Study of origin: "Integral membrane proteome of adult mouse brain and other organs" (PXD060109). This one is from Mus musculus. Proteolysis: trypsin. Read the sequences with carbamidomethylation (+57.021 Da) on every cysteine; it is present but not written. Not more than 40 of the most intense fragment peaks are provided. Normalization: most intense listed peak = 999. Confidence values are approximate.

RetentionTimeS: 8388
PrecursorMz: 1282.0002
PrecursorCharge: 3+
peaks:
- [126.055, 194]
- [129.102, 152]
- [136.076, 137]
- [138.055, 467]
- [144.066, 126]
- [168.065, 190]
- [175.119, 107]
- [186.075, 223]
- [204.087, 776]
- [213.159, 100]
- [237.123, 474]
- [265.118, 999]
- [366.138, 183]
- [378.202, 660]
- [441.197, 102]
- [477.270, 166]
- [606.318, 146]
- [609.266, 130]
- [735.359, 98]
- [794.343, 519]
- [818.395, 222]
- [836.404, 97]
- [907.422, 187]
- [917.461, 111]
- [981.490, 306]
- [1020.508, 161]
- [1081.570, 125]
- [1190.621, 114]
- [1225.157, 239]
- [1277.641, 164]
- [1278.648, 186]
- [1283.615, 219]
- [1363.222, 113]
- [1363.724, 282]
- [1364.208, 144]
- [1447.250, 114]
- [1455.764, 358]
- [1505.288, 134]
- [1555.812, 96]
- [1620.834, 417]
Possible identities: {"TYIVEETVGQYLSSINLQGKPFVSGLLIGQCSSQK": "90%"}
Formula: C171H275N43O55S
Calculated mass: 3842.9764 Da
Precursor mass error: +0.6 ppm
Bonds covered: 14 of 34
From protein: Protein odr-4 homolog (Odr4, Q4PJX1)
Location: 4-38
Protein's organism: Mus musculus
Residues whose order the peaks leave open: T1-Y2, V8-Y11, L12-K20, P21-V23, G25-L26, G29-Q30, C31-K35
Fragment ions:
- y1-H2O, 129.102
- Imm-Y, 136.076
- int(IV), 213.159
- a2, 237.123
- b2, 265.118
- b3, 378.202
- b4, 477.270
- b5, 606.318
- y5, 609.266
- b6, 735.359
- y7, 794.343
- b7-H2O, 818.395
- b7, 836.404
- y8, 907.422
- b8-H2O, 917.461
- y9, 1020.508
- y11, 1190.621
- y12, 1277.641
- y12 M+1, 1278.648
- b11, 1283.615
- y15, 1620.834